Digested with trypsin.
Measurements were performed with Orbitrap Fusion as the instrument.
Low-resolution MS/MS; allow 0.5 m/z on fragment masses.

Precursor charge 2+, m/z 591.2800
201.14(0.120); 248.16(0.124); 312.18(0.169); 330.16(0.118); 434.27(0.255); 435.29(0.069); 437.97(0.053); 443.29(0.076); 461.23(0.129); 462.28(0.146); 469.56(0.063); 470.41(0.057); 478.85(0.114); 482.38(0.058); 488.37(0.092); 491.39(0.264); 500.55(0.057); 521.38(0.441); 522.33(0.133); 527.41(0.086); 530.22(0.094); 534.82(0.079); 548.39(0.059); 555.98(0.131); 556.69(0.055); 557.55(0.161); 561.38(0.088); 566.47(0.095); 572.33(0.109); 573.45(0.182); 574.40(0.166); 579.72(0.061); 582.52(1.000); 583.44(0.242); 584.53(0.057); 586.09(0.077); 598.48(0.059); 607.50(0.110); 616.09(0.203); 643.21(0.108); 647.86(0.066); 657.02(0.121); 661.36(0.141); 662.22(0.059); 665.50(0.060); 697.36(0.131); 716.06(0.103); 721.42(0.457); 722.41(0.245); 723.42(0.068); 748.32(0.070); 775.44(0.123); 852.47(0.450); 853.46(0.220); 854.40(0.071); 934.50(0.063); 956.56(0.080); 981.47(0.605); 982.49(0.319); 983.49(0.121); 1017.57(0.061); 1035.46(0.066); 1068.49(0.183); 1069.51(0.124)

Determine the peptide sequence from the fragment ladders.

The precursor is at m/z 591.2800, its charge is 2+, and its neutral mass is 1180.545 Da.

y series, read from the C-terminus, starting from water plus a proton (19.018):
y2 248.16: +229.14 = perhaps D + N, or K/Q + T (order unknown)
y3 434.27: +186.11 = W
y4 521.38: +87.11 = S
y6 721.42: +200.04 = perhaps A + E, or L/I + S, or T + V (order unknown)
y7 852.47: +131.05 = M
y8 981.47: +129.00 = E
y9 1068.49: +87.02 = S
Last y ion to MH+: 113.06 = L/I

Beginning at a proton (1.007), read the b ions from the N-terminus:
b2 201.14: +200.13 = perhaps A + E, or L/I + S, or T + V (order unknown)
b3 330.16: +129.02 = E
b4 461.23: +131.07 = M
b6 661.36: +200.13 = perhaps A + E, or L/I + S, or T + V (order unknown)
b7 748.32: +86.96 = S
b8 934.50: +186.18 = W
b9 1035.46: +100.96 = T
Delta mass, final b ion to full peptide (MH+ minus water): 128.08 = K/Q

Sequence with mass gaps: LSEM[200.13]SWT(K/Q). I and L are not distinguished.

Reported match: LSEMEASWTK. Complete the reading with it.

Gap 200.13 -> EA (200.080)
Total: 1180.543 Da calculated, 1180.545 Da from the precursor.

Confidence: secure
Peak annotations: b2 (201.14), y2 (248.16), b3-H2O (312.18), b3 (330.16), y3 (434.27), y3 M+1 (435.29), b4-H2O (443.29), b4 (461.23), y8++ (491.39), y4 (521.38), y4 M+1 (522.33), y9++ (534.82), b5-H2O (572.33), parent-H2O++ (582.52), b6 (661.36), b6 M+1 (662.22), y6 (721.42), y6 M+1 (722.41), b7 (748.32), y7 (852.47), y7 M+1 (853.46), b8 (934.50), y8 (981.47), y8 M+1 (982.49), b9-H2O (1017.57), b9 (1035.46), y9 (1068.49), y9 M+1 (1069.51)